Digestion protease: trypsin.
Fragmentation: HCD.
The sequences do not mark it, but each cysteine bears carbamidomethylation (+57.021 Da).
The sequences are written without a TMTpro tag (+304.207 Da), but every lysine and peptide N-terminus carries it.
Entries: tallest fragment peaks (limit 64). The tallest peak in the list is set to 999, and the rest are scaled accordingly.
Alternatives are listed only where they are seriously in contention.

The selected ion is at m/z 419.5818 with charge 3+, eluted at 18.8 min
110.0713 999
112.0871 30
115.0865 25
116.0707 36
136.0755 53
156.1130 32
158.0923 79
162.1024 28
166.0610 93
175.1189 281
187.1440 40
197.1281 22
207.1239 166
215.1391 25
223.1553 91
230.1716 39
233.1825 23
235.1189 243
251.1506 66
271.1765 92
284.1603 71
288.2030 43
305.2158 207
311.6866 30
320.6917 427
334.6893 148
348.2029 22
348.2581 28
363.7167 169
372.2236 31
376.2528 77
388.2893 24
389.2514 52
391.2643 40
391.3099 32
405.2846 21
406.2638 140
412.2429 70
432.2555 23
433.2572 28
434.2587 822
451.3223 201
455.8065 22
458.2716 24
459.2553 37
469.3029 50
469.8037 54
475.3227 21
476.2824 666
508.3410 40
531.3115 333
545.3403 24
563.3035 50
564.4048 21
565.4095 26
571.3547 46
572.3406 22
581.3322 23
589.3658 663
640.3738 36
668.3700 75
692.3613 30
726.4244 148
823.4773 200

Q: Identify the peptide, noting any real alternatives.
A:
- EPHISTLR - 99%

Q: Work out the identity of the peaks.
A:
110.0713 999 H immonium
112.0871 30 R-NH3 immonium
115.0865 25 unknown
116.0707 36 unknown
136.0755 53 unknown
156.1130 32 unknown
158.0923 79 y1-NH3
162.1024 28 unknown
166.0610 93 unknown
175.1189 281 y1
187.1440 40 int TL-CO
197.1281 22 y5^3+
207.1239 166 int PH-CO
215.1391 25 int TL
223.1553 91 int HI-CO
230.1716 39 unknown
233.1825 23 unknown
235.1189 243 int PH
251.1506 66 int HI
271.1765 92 y2-NH3
284.1603 71 unknown
288.2030 43 y2
305.2158 207 intact tag
311.6866 30 unknown
320.6917 427 unknown
334.6893 148 b3^2+
348.2029 22 int PHI
348.2581 28 unknown
363.7167 169 y6^2+
372.2236 31 y3-NH3
376.2528 77 unknown
388.2893 24 unknown
389.2514 52 y3
391.2643 40 unknown
391.3099 32 unknown
405.2846 21 unknown
406.2638 140 a1
412.2429 70 y7^2+
432.2555 23 unknown
433.2572 28 unknown
434.2587 822 b1
451.3223 201 unknown
455.8065 22 unknown
458.2716 24 y4-H2O
459.2553 37 y4-NH3
469.3029 50 unknown
469.8037 54 unknown
475.3227 21 unknown
476.2824 666 y4
508.3410 40 unknown
531.3115 333 b2
545.3403 24 unknown
563.3035 50 unknown
564.4048 21 unknown
565.4095 26 unknown
571.3547 46 y5-H2O
572.3406 22 y5-NH3
581.3322 23 unknown
589.3658 663 y5
640.3738 36 a3
668.3700 75 b3
692.3613 30 unknown
726.4244 148 y6
823.4773 200 y7